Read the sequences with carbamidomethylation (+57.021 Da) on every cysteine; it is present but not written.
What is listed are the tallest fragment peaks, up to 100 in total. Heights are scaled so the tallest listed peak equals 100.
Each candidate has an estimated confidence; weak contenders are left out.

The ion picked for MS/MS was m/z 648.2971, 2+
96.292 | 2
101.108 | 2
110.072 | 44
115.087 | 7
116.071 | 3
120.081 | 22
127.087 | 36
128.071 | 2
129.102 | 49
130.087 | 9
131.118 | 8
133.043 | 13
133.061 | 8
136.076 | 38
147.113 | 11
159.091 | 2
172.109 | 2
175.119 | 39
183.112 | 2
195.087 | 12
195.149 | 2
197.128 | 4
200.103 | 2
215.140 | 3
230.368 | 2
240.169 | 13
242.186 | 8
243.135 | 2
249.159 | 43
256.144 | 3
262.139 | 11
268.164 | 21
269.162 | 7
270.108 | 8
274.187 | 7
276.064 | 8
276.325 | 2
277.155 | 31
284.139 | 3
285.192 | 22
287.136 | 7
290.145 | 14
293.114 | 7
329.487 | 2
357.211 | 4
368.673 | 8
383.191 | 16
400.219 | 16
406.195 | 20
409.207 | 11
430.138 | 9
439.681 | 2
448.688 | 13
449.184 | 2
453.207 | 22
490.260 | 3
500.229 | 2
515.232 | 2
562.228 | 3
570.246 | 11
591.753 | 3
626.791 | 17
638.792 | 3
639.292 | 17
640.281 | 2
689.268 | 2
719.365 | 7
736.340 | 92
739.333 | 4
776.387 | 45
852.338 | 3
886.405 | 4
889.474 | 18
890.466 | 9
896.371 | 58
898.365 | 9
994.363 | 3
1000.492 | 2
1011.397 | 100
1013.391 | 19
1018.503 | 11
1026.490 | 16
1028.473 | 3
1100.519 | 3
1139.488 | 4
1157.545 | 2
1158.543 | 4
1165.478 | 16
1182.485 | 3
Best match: [+43.0058]-IKDCPWYDR (confidence 99%)
Modified residues: carbamylation on the N-terminus
Share of listed intensity explained: 50%
Bonds covered: 8 of 8
From protein: Cleavage and polyadenylation specificity factor subunit 4 (CPSF4, O95639)
Species: Homo sapiens
Measured neutral mass: 1294.580 Da
Fragment matches: 101.108 immonium K, 129.102 a_1, 133.043 immonium C(cam), 136.076 immonium Y, 159.091 immonium W, 175.119 y_1, 256.144 internal PW-CO, 268.164 b_2-NH3, 276.064 internal DC, 284.139 internal PW, 285.192 b_2, 290.145 y_2, 368.673 y_5++, 383.191 b_3-NH3, 400.219 b_3, 439.681 y_6-H2O++, 448.688 y_6++, 453.207 y_3, 562.228 internal PWYD, 570.246 y_8++, 639.292 y_4, 640.281 b_5-NH3, 736.340 y_5, 896.371 y_6, 994.363 y_7-NH3, 1011.397 y_7, 1139.488 y_8

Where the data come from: The origin of the sample is Homo sapiens. The sample: strain: LoVo. Cleavage enzyme: trypsin. The technique used to fragment the peptides was HCD.